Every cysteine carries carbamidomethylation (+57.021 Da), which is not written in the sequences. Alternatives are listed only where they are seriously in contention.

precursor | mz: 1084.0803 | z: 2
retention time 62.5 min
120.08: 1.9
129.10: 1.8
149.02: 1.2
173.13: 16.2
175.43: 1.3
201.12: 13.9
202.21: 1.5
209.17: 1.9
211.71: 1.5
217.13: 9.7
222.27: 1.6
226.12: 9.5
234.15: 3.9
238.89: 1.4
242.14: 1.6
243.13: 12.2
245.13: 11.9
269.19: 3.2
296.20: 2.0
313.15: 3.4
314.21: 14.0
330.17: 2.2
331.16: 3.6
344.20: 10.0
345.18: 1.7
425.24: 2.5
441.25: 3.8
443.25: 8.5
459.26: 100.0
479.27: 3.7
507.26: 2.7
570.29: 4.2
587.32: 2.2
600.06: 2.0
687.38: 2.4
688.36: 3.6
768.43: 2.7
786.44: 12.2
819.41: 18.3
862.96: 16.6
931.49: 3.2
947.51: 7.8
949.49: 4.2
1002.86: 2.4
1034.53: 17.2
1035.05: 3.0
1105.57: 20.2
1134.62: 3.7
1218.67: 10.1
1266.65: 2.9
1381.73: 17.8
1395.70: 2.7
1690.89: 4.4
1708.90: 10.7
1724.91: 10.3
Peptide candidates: {"SLLEPFVYLASKMTQPQSK": 0.99}
Formula: C99H159N23O29S
Monoisotopic mass: 2166.1395 Da
Backbone bonds with an ion: 14 of 18
Protein match: NF-kappa-B inhibitor-interacting Ras-like protein 2 (NKIRAS2, Q9NYR9)
Position in protein: 156-174
Taxon: Homo sapiens
Stretches of unproven order: S1-L2, P5-F6, P16-Q17, S18-K19
What each peak is:
120.08: 1.9 "imm. F"
129.10: 1.8 "y1-H2O"
149.02: 1.2 "n/a"
173.13: 16.2 "a2"
175.43: 1.3 "n/a"
201.12: 13.9 "b2"
202.21: 1.5 "n/a"
209.17: 1.9 "n/a"
211.71: 1.5 "n/a"
217.13: 9.7 "int. PF-CO"
222.27: 1.6 "n/a"
226.12: 9.5 "int. QP"
234.15: 3.9 "y2"
238.89: 1.4 "n/a"
242.14: 1.6 "n/a"
243.13: 12.2 "int. LE"
245.13: 11.9 "int. PF"
269.19: 3.2 "n/a"
296.20: 2.0 "b3-H2O"
313.15: 3.4 "int. PQS"
314.21: 14.0 "b3"
330.17: 2.2 "n/a"
331.16: 3.6 "n/a"
344.20: 10.0 "y3-H2O"
345.18: 1.7 "y3-NH3"
425.24: 2.5 "b4-H2O"
441.25: 3.8 "y4-H2O"
443.25: 8.5 "b4"
459.26: 100.0 "y4"
479.27: 3.7 "n/a"
507.26: 2.7 "int. PFVY"
570.29: 4.2 "y5-NH3"
587.32: 2.2 "y5"
600.06: 2.0 "n/a"
687.38: 2.4 "b6"
688.36: 3.6 "y6"
768.43: 2.7 "b7-H2O"
786.44: 12.2 "b7"
819.41: 18.3 "y7"
862.96: 16.6 "y15^2+"
931.49: 3.2 "b8-H2O"
947.51: 7.8 "y8"
949.49: 4.2 "b8"
1002.86: 2.4 "n/a"
1034.53: 17.2 "y9"
1035.05: 3.0 "n/a"
1105.57: 20.2 "y10"
1134.62: 3.7 "n/a"
1218.67: 10.1 "y11"
1266.65: 2.9 "n/a"
1381.73: 17.8 "y12"
1395.70: 2.7 "n/a"
1690.89: 4.4 "b15-H2O"
1708.90: 10.7 "b15"
1724.91: 10.3 "y15"

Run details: This one is from Homo sapiens. Proteins were subjected to digestion with trypsin. Peptide fragmentation: HCD.